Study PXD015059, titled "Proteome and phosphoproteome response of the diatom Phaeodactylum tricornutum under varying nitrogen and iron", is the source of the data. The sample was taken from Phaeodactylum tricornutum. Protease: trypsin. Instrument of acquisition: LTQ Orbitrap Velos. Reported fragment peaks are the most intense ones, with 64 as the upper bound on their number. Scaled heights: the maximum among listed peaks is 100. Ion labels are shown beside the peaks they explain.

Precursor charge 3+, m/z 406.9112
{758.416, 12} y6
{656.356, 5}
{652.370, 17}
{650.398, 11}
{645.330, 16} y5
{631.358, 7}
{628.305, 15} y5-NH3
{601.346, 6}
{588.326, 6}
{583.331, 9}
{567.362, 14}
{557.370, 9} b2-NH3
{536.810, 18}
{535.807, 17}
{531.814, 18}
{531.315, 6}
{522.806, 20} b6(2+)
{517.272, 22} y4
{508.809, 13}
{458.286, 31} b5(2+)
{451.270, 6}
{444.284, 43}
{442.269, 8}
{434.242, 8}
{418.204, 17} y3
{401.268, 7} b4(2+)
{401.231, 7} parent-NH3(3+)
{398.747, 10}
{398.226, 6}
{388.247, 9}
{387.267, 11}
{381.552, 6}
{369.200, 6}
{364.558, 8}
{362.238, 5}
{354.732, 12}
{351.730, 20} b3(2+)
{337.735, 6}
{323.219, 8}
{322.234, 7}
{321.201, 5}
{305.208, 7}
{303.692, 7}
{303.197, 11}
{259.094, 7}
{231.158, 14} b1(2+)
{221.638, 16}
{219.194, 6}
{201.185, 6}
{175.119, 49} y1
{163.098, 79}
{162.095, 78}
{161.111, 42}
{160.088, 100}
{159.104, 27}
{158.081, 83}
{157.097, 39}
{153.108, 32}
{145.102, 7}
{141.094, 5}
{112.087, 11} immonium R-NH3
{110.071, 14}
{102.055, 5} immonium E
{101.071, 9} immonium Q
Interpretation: [iTRAQ8plex]-RIQVNER, 99%
Mods: an iTRAQ 8-plex tag on the N-terminus; Elemental formula: C44[13C]7H91N18[15N]O15; Error: -2.4 ppm; Intensity explained: 23%; Bonds covered: 6 of 6; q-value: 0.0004; From protein: Small ribosomal subunit protein bS20c (rps20, A0T0D6); Residues: 10-16; Species: Phaeodactylum tricornutum; Observed mass: 1217.712 Da